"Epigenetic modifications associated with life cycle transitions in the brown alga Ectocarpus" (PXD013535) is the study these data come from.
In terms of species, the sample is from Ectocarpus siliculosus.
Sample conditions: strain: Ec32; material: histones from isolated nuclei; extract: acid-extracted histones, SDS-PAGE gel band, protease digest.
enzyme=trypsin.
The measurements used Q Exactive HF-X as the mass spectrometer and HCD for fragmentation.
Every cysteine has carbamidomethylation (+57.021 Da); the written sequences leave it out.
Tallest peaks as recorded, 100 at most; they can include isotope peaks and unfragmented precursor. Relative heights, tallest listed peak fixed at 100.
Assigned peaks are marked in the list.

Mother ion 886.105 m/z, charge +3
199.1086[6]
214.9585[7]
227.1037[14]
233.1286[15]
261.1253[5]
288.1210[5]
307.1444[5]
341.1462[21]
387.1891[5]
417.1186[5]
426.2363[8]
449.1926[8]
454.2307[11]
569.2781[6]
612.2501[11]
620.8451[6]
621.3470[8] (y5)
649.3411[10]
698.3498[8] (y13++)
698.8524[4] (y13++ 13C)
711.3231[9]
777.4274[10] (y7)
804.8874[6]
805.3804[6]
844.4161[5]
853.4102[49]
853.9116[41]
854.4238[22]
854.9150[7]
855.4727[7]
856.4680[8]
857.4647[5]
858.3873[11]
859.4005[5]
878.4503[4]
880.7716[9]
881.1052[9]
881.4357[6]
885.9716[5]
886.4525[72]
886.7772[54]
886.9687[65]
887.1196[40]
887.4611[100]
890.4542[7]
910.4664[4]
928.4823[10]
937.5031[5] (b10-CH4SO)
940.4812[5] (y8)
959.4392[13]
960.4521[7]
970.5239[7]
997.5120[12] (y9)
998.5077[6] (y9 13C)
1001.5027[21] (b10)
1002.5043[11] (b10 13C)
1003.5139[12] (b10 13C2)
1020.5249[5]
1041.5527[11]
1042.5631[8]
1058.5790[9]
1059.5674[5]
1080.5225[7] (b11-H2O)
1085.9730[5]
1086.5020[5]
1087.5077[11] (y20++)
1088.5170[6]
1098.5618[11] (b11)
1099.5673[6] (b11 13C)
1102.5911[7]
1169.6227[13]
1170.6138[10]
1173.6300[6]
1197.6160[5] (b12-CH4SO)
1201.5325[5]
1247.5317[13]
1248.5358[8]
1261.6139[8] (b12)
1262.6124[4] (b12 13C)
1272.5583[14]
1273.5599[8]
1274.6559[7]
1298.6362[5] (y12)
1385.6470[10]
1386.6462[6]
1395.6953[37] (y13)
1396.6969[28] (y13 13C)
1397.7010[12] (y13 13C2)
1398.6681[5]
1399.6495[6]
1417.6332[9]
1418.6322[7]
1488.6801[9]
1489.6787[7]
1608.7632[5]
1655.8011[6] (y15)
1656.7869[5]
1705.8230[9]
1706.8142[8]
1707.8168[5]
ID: GRGVLWGGAM(+15.99)PYPEATGYGVVEFAR (prob. 0.90)
Formula: C121H178N32O34S | Explained intensity: 20% | Bonds covered: 9 of 24 | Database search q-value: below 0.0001 | Protein match: glutamate dehydrogenase (NADP(+)) (GDH1, D8LK56) | Position in protein: 277-301 | Residues whose order the peaks leave open: G1-L5, W6-M10, E14-T16, G19-V20, V21-R25